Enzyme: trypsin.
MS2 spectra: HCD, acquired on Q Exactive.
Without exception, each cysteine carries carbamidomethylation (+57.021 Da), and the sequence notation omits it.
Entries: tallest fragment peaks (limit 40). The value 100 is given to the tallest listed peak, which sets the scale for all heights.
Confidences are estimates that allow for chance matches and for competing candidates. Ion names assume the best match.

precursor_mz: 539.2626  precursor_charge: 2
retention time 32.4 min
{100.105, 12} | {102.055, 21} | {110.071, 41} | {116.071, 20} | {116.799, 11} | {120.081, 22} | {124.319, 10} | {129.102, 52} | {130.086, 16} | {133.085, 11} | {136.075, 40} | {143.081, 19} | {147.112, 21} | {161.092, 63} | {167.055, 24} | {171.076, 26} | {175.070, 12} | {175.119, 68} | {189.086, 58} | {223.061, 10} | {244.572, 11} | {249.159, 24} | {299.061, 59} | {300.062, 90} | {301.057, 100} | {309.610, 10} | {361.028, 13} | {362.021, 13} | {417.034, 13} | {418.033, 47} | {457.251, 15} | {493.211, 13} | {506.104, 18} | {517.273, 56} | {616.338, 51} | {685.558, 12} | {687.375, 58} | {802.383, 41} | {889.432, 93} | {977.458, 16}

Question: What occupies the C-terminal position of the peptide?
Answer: Arginine, R.

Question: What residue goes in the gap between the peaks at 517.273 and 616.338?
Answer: Subtraction gives 99.065, which matches the residue mass of valine (V) (99.068).

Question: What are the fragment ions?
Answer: 161.092 -> a_2+; 171.076 -> b_2-H2O+; 175.119 -> y_1+; 189.086 -> b_2+; 517.273 -> y_4+; 616.338 -> y_5+; 687.375 -> y_6+; 889.432 -> y_8+

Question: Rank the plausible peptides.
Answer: TSSDAVNLDR [0.99]

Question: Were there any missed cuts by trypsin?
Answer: Zero missed sites.